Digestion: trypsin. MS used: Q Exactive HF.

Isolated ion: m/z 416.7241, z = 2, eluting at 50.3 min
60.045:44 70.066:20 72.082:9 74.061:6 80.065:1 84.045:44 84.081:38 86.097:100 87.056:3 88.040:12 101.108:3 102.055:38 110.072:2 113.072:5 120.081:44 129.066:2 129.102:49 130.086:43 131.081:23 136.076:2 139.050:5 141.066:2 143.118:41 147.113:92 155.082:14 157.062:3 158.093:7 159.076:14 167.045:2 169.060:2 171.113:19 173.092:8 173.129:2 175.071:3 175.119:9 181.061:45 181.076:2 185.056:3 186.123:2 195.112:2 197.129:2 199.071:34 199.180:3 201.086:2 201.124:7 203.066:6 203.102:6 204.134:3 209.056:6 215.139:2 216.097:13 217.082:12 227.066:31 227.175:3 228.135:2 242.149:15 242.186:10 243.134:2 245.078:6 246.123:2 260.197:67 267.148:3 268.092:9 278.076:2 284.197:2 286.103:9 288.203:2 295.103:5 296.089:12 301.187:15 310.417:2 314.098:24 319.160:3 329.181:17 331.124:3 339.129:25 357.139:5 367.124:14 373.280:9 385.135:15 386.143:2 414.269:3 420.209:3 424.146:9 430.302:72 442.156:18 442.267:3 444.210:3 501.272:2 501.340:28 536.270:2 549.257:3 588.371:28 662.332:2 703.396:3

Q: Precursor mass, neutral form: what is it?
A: 831.434 Da, found by subtracting 1.00728 from the m/z and multiplying the difference by 2.

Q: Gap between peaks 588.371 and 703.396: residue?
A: That is a gap of 115.025, so it matches aspartate (D) (residue mass 115.027).

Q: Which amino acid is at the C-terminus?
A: That is lysine (K).

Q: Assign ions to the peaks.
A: 60.045 -> imm S, 84.045 -> imm E-H2O, 84.081 -> imm K-NH3, 86.097 -> imm L/I, 88.040 -> imm D, 101.108 -> imm K, 102.055 -> a1, 129.066 -> internal-AG, 129.102 -> y1-H2O, 130.086 -> y1-NH3, 131.081 -> internal-SA-CO, 141.066 -> internal-SA-H2O, 143.118 -> internal-GL-CO, 147.113 -> y1, 159.076 -> internal-SA, 171.113 -> internal-GL, 175.071 -> internal-DS-CO, 185.056 -> internal-DS-H2O, 199.180 -> internal-LL-CO, 203.066 -> internal-DS, 216.097 -> internal-SAG, 217.082 -> a2, 227.066 -> b2-H2O, 227.175 -> internal-LL, 242.149 -> internal-AGL, 242.186 -> y2-H2O, 245.078 -> b2, 260.197 -> y2, 284.197 -> internal-GLL, 314.098 -> b3-H2O, 329.181 -> internal-SAGL, 331.124 -> internal-DSAG, 373.280 -> y3, 385.135 -> b4-H2O, 430.302 -> y4, 442.156 -> b5-H2O, 501.340 -> y5, 588.371 -> y6, 703.396 -> y7

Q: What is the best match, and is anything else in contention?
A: EDSAGLLK (confident)

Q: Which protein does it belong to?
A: L-ascorbate peroxidase (LOC100170727, B0M196), residues 195 to 202; the same sequence is also encoded elsewhere (other genes: 1).

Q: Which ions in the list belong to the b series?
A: b2.

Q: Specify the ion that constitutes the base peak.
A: The signal at m/z 86.097 corresponds to imm L/I, namely the immonium ion of leucine or isoleucine.